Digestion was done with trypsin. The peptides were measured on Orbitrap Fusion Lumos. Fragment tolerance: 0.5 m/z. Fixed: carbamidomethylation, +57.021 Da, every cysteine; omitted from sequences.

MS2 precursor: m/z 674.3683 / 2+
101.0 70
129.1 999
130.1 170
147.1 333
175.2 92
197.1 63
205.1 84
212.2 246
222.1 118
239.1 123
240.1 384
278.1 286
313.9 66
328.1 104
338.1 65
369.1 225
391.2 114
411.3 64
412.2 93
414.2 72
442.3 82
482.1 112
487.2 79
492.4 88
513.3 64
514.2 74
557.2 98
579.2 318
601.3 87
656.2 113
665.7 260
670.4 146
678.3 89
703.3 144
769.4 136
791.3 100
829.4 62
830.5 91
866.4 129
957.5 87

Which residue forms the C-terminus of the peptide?
K (lysine).

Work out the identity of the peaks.
- 147.1: y1
- 278.1: y2
- 391.2: y3
- 492.4: y4
- 579.2: y5
- 678.3: y6
- 791.3: y7
- 328.1: b3
- 442.3: b4
- 557.2: b5
- 670.4: b6
- 769.4: b7
- 957.5: b9
- 129.1: y1-H2O
- 239.1: b2-H2O
- 240.1: b2-NH3
- 101.0: a1
- 414.2: a4
- 601.3: b11++ or y11-H2O++
- 665.7: parent-H2O++

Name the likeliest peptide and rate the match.
KQANDLVSTLMK 99%

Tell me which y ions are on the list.
y1, y2, y3, y4, y5, y6 and y7.